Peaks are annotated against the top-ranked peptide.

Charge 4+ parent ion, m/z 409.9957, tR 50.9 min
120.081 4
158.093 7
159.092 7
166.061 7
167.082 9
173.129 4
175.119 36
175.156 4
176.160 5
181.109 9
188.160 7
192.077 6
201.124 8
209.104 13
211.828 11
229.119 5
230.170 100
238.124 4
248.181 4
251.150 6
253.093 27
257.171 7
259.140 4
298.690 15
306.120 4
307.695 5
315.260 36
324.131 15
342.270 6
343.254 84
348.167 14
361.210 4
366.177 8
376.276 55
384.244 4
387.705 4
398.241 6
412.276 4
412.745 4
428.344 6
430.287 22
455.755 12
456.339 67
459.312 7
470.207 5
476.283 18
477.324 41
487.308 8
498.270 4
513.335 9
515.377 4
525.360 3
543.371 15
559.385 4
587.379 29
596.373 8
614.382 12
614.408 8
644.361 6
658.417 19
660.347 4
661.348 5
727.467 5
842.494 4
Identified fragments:
ion	m/z
internal AH-CO	181.109
internal DI-CO	201.124
internal AH	209.104
internal DI	229.119
whole tag	230.170
internal IH	251.150
internal HD	253.093
y3-H2O^2	298.690
y3^2	307.695
a1	315.260
internal AHD	324.131
b1	343.254
internal HDI	366.177
y1	376.276
b5^2	398.241
y5-H2O^2	412.745
a2	428.344
b6^2	455.755
b2	456.339
y2-H2O	459.312
y2	477.324
a3	559.385
b3	587.379
y3-H2O	596.373
y3	614.382
b4	658.417
y4	727.467
y5	842.494
Suggested sequence: (+229.16)-ILMAHDIHTK(+229.16) (confidence 99%)
PTMs: a TMT 6/10/11-plex tag on the N-terminus and a TMT 6/10/11-plex tag on K10
Formula: C68[13C]8H127N17[15N]2O18S
Precursor error: +0.0 ppm
From protein: N-acetyltaurine hydrolase (Pter, Q60866)
Position in protein: 293-302
Observed mass: 1635.954 Da
Order not shown by the fragments: none

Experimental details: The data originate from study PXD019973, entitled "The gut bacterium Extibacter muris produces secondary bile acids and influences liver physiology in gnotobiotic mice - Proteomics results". The sample originates from Mus musculus. Recorded for this sample: material: liver. Digested with trypsin. Spectrometer: Q Exactive HF.